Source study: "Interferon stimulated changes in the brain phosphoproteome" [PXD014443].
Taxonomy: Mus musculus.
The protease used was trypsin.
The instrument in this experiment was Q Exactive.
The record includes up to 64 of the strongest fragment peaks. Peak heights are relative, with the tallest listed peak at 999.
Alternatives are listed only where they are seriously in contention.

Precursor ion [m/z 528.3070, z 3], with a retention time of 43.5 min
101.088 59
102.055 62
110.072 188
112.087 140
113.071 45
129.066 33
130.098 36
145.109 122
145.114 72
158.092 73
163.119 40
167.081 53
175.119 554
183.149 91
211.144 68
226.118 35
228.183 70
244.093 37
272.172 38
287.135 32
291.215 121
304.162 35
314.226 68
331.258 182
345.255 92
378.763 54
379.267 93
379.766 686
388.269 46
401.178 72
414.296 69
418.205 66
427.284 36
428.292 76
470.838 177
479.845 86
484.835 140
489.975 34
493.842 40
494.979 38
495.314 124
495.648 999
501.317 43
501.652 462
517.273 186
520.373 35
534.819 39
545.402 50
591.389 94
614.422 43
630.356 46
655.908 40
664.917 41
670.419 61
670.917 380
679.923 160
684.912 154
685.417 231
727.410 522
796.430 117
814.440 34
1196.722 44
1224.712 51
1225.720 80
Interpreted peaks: 175.119 y(1); 304.162 y(2); 418.205 y(3); 517.273 y(4); 630.356 y(5); 727.410 y(6); 345.255 b(2)(2+); 158.092 y(1)-NH3; 287.135 y(2)-NH3; 401.178 y(3)-NH3; 796.430 y(7)-H3PO4; 534.819 y(8)-H3PO4(2+); 379.766 b(3)-H3PO4(2+); 428.292 b(4)-H3PO4(2+); 484.835 b(5)-H3PO4(2+); 591.389 b(7)-H3PO4(2+); 655.908 b(8)-H3PO4(2+); 495.648 prec-H3PO4(3+); 183.149 int(PI-CO); 211.144 int(PI); 244.093 int(NE); 102.055 imm. E; 112.087 imm. R-NH3; 145.109 whole tag
Peptide: (+144.10)-K(+144.10)K(+144.10)S(+79.97)PIVNER (very strong)
Formula: C58[13C]9H120N18[15N]3O20P; Precursor mass error: +1.4 ppm; Matched intensity: 54%; Precursor neutral mass: 1581.899 Da; Residues the ladder does not order: K1-K2